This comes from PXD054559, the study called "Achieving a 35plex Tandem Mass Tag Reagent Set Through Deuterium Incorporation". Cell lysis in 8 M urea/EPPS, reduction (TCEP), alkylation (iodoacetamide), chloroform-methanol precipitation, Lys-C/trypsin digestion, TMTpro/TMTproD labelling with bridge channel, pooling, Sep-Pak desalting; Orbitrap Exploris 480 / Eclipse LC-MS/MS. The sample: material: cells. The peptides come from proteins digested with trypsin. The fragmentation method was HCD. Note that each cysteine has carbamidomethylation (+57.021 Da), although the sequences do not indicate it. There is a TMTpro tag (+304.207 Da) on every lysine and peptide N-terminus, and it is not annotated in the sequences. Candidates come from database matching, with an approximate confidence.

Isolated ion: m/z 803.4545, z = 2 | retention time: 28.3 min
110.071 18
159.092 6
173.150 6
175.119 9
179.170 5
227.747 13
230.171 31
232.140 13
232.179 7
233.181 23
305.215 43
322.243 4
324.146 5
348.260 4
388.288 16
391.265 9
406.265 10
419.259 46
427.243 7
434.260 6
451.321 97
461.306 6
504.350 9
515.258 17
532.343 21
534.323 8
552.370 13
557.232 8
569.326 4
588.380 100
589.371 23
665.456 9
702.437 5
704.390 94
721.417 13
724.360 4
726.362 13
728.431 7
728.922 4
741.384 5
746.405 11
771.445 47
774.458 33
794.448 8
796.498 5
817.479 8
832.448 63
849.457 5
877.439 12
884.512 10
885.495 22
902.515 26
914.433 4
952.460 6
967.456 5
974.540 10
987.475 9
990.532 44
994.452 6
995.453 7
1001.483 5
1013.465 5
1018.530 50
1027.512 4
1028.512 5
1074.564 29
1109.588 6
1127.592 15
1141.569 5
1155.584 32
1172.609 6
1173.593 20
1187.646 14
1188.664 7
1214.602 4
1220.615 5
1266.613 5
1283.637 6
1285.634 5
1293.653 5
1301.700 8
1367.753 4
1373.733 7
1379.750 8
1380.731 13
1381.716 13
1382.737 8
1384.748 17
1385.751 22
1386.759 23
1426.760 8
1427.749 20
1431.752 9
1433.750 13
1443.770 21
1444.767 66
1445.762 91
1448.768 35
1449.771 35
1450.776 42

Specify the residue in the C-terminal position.
It is lysine (K).

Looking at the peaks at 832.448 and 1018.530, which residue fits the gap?
Here the gap is 186.082, a match for tryptophan (W) with its residue mass of 186.079.

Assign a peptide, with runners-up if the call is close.
* NLGDQWHK (99%)

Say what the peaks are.
y1 451.321, y2 588.380, y3 774.458, y4 902.515, y6 1074.564, y7 1187.646, b1 419.259, b2 532.343, b3 589.371, b4 704.390, b5 832.448, b6 1018.530, b7 1155.584, y4-H2O 884.512, y4-NH3 885.495, a1 391.265, a2 504.350, a6 990.532, a7 1127.592, prec-H2O²⁺ 794.448, imm. H 110.071, imm. W 159.092, whole tag 305.215

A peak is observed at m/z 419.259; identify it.
m/z 419.259 = b1; the first residue (N), charge 1+.